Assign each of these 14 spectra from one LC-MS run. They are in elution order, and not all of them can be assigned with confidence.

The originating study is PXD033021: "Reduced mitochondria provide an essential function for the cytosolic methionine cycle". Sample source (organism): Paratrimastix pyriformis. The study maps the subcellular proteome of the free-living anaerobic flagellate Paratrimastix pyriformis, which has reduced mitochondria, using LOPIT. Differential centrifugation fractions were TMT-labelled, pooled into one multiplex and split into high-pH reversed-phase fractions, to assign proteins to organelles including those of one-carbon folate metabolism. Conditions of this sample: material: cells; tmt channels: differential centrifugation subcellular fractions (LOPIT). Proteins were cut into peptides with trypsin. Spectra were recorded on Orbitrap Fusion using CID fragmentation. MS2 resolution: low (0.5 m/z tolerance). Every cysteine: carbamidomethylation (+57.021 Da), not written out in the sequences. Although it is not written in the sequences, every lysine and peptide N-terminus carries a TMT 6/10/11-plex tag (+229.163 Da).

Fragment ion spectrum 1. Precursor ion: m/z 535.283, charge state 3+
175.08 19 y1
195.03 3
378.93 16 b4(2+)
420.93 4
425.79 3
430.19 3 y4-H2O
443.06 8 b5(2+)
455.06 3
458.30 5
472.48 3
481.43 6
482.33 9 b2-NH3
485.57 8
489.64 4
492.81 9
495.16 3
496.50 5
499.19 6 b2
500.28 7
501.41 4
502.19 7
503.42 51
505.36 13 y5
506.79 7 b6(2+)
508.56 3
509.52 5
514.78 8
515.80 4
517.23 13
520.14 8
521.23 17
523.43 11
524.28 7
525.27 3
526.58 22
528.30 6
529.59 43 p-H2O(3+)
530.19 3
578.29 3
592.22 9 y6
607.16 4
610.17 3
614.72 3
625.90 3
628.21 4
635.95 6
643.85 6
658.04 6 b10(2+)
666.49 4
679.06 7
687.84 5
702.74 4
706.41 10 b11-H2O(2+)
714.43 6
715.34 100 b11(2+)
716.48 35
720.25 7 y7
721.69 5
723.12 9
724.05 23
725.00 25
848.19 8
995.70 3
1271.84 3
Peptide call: LRQEQQSGGTDR 0.98

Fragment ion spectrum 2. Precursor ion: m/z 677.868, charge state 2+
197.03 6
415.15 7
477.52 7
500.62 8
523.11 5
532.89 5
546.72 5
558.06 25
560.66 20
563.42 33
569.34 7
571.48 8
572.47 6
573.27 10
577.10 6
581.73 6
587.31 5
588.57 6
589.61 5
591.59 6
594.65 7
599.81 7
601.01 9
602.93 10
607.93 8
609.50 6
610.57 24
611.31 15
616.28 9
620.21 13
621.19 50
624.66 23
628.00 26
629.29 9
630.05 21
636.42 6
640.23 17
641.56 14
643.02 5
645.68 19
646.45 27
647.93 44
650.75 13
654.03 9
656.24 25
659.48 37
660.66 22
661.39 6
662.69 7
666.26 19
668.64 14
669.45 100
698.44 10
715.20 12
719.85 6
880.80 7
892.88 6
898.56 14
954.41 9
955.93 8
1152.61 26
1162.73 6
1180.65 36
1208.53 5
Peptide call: unidentified

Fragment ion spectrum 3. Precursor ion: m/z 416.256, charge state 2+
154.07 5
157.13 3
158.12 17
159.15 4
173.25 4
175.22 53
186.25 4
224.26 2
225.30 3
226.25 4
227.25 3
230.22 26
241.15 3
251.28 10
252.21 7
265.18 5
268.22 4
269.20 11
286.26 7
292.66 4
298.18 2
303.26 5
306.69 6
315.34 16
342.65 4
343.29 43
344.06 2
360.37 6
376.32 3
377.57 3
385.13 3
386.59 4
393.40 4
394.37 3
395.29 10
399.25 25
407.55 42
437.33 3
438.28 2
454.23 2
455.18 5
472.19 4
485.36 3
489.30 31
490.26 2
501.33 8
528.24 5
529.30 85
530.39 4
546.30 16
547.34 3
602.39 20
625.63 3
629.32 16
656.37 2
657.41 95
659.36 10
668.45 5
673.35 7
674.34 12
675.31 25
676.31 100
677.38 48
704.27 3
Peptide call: no confident match

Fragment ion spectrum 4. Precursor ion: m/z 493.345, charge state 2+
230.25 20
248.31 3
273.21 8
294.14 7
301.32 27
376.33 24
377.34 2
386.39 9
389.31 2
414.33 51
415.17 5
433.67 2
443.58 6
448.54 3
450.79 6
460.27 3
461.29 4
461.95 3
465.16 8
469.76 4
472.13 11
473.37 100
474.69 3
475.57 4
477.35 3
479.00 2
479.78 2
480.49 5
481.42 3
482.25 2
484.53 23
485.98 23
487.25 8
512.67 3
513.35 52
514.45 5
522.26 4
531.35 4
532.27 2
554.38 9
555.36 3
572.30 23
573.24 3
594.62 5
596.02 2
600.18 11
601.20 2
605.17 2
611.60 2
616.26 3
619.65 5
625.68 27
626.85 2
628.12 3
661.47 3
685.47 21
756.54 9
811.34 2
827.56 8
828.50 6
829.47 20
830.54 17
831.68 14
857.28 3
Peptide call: no peptide assigned

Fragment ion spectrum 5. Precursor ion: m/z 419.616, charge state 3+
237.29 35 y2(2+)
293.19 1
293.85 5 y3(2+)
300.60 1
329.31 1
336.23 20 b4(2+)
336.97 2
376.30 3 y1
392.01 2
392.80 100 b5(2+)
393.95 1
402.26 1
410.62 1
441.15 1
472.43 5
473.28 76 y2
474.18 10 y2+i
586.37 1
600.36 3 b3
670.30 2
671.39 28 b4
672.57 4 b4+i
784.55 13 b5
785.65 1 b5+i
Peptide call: TRIALPK 0.65

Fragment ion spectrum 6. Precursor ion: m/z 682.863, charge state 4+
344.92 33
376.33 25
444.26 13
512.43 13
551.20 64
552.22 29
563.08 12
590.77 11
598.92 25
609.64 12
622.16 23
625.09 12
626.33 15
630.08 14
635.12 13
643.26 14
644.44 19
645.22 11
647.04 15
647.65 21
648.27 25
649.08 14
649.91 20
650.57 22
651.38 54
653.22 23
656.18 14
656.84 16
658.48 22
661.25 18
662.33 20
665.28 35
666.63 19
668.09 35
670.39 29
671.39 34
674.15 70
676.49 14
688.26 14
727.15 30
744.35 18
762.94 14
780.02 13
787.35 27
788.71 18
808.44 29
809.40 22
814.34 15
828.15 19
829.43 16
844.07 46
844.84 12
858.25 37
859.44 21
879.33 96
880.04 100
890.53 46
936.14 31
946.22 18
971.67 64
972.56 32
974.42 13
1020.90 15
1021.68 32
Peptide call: unassigned

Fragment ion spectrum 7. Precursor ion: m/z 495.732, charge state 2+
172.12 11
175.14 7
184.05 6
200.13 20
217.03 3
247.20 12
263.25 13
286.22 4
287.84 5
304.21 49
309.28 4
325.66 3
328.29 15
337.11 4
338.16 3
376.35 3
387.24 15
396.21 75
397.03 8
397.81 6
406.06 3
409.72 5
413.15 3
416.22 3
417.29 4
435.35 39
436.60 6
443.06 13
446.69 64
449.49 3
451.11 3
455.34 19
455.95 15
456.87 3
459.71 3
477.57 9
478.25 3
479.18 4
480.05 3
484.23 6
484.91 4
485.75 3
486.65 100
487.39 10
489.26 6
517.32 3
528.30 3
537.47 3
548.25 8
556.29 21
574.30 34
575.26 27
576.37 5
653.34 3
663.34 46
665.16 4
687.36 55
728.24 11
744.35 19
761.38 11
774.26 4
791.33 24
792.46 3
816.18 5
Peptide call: not identified

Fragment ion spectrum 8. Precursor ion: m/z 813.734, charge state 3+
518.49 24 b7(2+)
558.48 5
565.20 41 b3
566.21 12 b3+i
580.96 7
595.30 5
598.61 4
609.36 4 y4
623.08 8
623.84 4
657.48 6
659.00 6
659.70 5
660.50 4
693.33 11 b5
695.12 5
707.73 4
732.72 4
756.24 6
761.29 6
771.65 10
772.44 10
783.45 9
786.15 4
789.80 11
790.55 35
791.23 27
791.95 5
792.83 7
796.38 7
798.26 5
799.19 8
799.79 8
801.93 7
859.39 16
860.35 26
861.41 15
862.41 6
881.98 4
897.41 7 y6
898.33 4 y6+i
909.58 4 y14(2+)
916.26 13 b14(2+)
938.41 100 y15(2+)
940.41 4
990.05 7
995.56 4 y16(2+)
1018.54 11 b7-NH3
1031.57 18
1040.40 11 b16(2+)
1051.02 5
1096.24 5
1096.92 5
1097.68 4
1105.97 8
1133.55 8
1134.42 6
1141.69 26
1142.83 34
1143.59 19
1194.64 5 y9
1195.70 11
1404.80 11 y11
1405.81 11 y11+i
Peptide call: GYDGAWRPLPAEQCFTWR 0.98

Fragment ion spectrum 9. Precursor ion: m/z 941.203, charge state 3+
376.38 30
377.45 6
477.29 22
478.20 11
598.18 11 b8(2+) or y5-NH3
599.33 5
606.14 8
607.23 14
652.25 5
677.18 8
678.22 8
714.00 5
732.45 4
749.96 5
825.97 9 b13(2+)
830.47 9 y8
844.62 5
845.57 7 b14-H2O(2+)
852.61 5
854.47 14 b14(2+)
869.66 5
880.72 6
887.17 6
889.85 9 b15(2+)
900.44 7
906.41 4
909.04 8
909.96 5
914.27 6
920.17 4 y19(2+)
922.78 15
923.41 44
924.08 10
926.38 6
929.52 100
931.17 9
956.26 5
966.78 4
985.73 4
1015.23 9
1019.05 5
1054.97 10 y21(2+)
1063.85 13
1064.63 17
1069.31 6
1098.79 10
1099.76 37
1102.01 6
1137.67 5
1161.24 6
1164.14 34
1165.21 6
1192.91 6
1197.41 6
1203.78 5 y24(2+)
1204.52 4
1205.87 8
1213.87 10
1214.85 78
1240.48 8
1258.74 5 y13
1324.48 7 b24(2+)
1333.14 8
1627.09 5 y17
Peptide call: WANLLRPDLLAASGAVNSAGLVVER 0.70

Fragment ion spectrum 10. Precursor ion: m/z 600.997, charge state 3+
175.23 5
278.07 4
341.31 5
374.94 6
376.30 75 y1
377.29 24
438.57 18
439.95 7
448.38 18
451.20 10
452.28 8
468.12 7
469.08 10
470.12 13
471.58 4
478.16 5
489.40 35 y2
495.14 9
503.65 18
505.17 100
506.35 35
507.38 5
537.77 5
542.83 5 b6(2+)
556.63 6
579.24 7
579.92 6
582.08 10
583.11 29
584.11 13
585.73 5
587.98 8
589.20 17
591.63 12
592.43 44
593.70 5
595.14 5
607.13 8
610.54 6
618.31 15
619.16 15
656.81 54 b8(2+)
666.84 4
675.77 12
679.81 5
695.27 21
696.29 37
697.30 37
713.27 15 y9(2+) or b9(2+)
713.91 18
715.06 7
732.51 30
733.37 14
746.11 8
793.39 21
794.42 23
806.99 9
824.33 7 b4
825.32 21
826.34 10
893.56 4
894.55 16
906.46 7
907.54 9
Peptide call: FNWFMEEVIK 0.80

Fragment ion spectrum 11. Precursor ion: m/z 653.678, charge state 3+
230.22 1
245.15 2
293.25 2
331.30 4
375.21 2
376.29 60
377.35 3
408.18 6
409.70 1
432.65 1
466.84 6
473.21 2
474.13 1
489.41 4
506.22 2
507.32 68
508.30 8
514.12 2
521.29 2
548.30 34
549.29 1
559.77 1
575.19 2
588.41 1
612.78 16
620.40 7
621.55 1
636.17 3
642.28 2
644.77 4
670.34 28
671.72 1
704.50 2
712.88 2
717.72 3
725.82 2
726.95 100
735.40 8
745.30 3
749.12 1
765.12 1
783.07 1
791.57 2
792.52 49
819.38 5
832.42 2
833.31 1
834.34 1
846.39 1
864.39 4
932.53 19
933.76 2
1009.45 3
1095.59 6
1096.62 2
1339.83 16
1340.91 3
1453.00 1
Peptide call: unknown

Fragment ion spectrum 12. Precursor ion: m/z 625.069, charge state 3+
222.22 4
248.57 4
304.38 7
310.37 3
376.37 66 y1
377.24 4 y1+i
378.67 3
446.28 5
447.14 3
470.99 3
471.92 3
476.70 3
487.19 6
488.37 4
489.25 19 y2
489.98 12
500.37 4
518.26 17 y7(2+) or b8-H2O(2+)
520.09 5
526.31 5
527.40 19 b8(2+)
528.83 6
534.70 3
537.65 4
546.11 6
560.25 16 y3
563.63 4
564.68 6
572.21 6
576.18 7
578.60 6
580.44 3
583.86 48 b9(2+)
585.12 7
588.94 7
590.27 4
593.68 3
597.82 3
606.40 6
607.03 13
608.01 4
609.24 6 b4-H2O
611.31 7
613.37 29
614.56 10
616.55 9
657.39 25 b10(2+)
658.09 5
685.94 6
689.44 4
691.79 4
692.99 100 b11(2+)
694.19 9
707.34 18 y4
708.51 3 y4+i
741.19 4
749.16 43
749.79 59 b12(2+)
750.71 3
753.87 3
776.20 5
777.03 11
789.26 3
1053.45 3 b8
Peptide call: NSVPVITLLFALK 0.95

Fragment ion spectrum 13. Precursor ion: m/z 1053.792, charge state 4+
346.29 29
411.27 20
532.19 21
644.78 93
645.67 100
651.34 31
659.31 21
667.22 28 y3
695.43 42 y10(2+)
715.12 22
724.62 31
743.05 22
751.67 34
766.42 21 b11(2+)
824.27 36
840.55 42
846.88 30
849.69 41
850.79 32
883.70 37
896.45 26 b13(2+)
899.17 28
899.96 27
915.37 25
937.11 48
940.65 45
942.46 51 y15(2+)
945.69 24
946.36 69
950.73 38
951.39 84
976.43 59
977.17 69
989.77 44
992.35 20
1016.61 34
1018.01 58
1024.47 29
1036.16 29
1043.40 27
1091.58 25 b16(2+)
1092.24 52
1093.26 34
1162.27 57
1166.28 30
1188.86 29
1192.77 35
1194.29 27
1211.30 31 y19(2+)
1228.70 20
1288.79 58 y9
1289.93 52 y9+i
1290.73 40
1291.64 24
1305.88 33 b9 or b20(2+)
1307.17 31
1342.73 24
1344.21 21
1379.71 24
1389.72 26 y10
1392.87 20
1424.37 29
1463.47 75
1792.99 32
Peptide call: CIVNTNM[+15.9949]INPEFLVQYFGQPVLTPPQGLECMK 0.90

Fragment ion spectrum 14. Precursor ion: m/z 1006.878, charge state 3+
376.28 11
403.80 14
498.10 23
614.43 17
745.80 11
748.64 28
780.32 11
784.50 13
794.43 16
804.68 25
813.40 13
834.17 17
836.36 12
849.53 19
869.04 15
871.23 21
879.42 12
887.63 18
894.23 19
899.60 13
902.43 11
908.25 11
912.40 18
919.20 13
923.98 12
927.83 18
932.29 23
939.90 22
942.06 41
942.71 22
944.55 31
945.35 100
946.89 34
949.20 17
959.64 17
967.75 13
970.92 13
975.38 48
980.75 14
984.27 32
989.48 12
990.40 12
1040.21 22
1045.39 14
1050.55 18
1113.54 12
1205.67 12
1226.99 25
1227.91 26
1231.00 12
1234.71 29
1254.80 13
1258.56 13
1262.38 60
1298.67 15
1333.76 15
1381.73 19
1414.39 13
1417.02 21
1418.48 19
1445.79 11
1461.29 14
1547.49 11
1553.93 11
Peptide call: unidentified